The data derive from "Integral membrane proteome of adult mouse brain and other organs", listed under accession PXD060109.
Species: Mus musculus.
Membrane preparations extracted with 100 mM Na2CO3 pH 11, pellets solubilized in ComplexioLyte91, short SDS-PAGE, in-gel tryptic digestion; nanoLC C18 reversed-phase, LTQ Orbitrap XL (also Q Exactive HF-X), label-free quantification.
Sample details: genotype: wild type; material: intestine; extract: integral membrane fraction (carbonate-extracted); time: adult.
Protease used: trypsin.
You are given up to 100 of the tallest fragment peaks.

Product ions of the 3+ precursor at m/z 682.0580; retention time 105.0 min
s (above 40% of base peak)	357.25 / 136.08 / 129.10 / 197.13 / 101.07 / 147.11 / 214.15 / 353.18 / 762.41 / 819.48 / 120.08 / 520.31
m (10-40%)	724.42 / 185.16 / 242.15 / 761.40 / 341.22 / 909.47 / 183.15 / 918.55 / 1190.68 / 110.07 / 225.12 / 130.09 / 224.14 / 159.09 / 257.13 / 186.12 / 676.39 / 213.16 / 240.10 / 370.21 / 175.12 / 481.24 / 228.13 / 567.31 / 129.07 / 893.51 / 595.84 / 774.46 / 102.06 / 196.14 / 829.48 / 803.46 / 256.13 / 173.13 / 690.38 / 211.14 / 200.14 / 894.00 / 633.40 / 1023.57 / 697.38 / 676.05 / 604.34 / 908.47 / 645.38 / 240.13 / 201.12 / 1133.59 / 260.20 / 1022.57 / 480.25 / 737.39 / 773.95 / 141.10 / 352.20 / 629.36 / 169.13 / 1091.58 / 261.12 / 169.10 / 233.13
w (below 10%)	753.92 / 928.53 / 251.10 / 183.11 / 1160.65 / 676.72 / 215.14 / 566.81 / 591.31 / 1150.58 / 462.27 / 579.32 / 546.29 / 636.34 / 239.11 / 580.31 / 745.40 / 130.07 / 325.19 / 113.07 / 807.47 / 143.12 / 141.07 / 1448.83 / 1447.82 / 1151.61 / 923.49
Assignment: QLQQVGTVSK(+57.02)VWIYPIK, probability 0.75
Precursor neutral mass: 2043.152 Da
Peak identities: 101.07 [a1] | 129.10 [y1-H2O] | 130.09 [y1-NH3] | 136.08 [imm Y] | 147.11 [y1] | 159.09 [imm W] | 173.13 [int. TV-CO] | 183.11 [int. TV-H2O] | 183.15 [int. PI-CO] | 200.14 [int. QV-CO] | 201.12 [int. TV] | 211.14 [int. PI] | 214.15 [a2] | 224.14 [b2-H2O] | 225.12 [b2-NH3] | 228.13 [int. QV] | 233.13 [int. YP-CO] | 242.15 [b2] | 257.13 [int. QQ] | 260.20 [y2] | 261.12 [int. YP] | 352.20 [b3-H2O] | 353.18 [b3-NH3] | 357.25 [y3] | 370.21 [b3] | 480.25 [b4-H2O] | 481.24 [b4-NH3] | 520.31 [y4] | 579.32 [b5-H2O] | 580.31 [b5-NH3] | 604.34 [b11-H2O 2+] | 633.40 [y5] | 636.34 [b6-H2O] | 645.38 [y10 2+] | 676.05 [parent-H2O 3+] | 676.39 [parent-H2O 3+ M+1] | 697.38 [b12-H2O 2+] | 724.42 [y12 2+] | 737.39 [b7-H2O] | 753.92 [b13-H2O 2+] | 773.95 [y13 2+] | 819.48 [y6] | 918.55 [y7] | 923.49 [b9-H2O] | 1190.68 [y9] | 1447.82 [y12] | 1448.83 [y12 M+1]